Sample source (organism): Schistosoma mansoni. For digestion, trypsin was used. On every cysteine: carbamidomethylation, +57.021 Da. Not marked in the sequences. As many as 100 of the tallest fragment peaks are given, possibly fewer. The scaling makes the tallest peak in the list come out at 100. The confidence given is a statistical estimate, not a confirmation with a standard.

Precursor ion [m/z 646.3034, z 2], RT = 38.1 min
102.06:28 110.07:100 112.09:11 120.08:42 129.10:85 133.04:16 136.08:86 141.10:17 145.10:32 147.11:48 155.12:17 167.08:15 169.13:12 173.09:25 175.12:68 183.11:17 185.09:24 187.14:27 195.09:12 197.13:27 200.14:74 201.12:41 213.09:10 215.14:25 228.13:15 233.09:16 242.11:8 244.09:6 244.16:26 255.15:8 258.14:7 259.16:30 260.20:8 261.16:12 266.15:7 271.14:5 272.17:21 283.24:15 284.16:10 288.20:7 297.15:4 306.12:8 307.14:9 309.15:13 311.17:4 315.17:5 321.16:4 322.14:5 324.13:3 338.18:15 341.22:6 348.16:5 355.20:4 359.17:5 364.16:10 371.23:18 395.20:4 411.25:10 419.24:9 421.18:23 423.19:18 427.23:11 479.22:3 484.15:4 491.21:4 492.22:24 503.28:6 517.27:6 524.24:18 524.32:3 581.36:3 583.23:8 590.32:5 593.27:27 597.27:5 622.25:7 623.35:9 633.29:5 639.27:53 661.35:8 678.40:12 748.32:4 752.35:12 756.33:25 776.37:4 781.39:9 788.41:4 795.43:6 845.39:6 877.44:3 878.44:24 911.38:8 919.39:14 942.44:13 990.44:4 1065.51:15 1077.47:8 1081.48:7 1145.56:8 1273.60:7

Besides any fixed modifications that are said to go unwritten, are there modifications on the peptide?
None to report.

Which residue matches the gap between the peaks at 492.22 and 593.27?
Spacing 101.05 -> threonine (T), residue mass 101.05.

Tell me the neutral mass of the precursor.
The expression (m/z − 1.00728) × 2 evaluates to 1290.592 Da.

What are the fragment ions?
147.11 = y1 +K; 307.14 = y2 +C; 364.16 = y3 +G; 421.18 = y4 +G; 492.22 = y5 +A; 593.27 = y6 +T; 756.33 = y7 +Y; 919.39 = y8 +Y; 990.44 = y9 +A; 1077.47 = y10 +S; 215.14 = b2 +LT; 129.10 = y1-H2O; 197.13 = b2-H2O; 284.16 = b3-H2O; 355.20 = b4-H2O; 187.14 = a2; 322.14 = internal SAY; 133.04 = Imm-C(cam); 136.08 = Imm-Y

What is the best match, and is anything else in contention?
LTSAYYTAGGCK [99%]

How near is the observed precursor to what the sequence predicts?
By calculation the m/z is 646.3030, which means an error of +0.6 ppm.